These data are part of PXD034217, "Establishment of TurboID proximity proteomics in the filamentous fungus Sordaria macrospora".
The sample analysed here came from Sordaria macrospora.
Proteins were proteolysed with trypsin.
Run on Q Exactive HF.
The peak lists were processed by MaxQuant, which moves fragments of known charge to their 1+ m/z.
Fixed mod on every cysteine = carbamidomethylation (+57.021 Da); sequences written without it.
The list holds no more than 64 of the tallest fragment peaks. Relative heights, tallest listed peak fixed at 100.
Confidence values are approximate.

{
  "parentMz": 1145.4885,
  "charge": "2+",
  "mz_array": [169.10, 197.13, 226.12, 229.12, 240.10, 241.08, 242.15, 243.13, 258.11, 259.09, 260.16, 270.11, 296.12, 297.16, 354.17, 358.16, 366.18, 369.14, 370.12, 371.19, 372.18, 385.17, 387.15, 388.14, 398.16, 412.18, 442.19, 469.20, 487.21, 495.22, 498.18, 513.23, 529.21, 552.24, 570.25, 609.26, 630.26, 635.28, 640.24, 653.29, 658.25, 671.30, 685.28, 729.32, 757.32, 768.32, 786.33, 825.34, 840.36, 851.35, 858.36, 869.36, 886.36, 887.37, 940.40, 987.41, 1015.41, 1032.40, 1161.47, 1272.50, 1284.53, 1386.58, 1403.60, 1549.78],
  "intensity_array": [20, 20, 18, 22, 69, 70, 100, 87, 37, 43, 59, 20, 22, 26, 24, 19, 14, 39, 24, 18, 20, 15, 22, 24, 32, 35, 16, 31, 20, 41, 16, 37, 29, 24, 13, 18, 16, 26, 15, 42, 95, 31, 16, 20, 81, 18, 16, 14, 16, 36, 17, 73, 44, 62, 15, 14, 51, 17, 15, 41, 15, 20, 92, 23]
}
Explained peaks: [(260.16, "y2"), (1403.60, "y12"), (385.17, "b4"), (442.19, "b5"), (513.23, "b6"), (685.28, "b8"), (786.33, "b9"), (887.37, "b10"), (1284.53, "b14"), (242.15, "y2-H2O"), (243.13, "y2-NH3"), (371.19, "y3-H2O"), (372.18, "y3-NH3"), (630.26, "y5-NH3"), (729.32, "y6-NH3"), (1386.58, "y12-NH3"), (296.12, "b3-H2O"), (495.22, "b6-H2O"), (768.32, "b9-H2O"), (869.36, "b10-H2O"), (226.12, "internal-PAG"), (270.11, "internal-PGD"), (297.16, "internal-PAGA"), (358.16, "internal-EVE"), (369.14, "internal-EEQ-H2O"), (370.12, "internal-EEE-H2O"), (387.15, "internal-EEQ"), (388.14, "internal-EEE"), (412.18, "internal-PAGAN[Deamidated]"), (487.21, "internal-EVEE"), (529.21, "internal-PGDQM"), (658.25, "internal-PGDQME")]
Peptide candidates:
1. DTPAGAN[Deamidated]GTTPGDQMEVEEEQL	70%
2. DTPAGAGN[Deamidated]TTPGDQMEVEEEQL	5%
Observed mass: 2288.962 Da